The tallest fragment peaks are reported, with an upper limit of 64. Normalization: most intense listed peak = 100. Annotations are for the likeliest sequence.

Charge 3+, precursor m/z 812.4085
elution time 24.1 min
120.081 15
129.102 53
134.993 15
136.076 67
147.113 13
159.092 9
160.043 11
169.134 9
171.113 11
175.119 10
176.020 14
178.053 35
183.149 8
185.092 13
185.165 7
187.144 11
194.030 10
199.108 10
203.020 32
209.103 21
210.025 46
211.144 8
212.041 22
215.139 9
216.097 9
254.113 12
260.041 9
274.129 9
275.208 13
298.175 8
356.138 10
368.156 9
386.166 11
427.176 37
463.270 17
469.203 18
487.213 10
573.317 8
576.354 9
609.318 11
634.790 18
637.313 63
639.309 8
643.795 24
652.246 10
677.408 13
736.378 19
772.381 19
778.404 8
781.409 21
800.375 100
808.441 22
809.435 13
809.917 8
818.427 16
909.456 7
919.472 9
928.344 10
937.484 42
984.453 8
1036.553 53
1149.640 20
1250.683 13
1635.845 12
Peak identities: 129.102 y1-H2O; 136.076 immonium Y; 147.113 y1; 171.113 internal LG; 183.149 internal PI-CO; 185.092 internal PS; 187.144 internal TL-CO; 209.103 b2; 211.144 internal PI; 215.139 internal TL; 216.097 internal NT; 275.208 y2; 356.138 b3; 386.166 internal PSSN; 427.176 b4; 463.270 y4; 487.213 internal PSSNT; 573.317 b6-CH4SO; 576.354 y5; 609.318 a6; 634.790 b12-H2O 2+; 637.313 b6; 643.795 b12 2+; 677.408 y6; 736.378 b7-CH4SO; 772.381 a7; 800.375 b7; 808.441 y7; 809.917 y15-NH3 2+; 818.427 y15 2+; 919.472 y8-H2O; 937.484 y8; 984.453 b9; 1036.553 y9; 1149.640 y10; 1250.683 y11; 1635.845 y15
Leading candidate: HAM[Oxidation]APIYPSSNTLVEMTLGMKK - very high
PTMs: oxidation on M3 | Formula: C106H175N27O32S3 | Calculated mass: 2434.2059 Da | Explained intensity: 68% | Bond coverage: 16 of 21 | From protein: Serine/threonine-protein kinase TBK1 (Tbk1, Q9WUN2) | Residues: 671-692

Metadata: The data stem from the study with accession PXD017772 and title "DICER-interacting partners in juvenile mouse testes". Sample species: Mus musculus. Sample conditions: material: testis lysate; time: 17-18 days postpartum; treatment: anti-DICER immunoprecipitation; extract: immunoprecipitate, on-bead trypsin digest. Enzyme used for proteolysis: trypsin. Instrument = Q Exactive HF-X; fragmentation = HCD.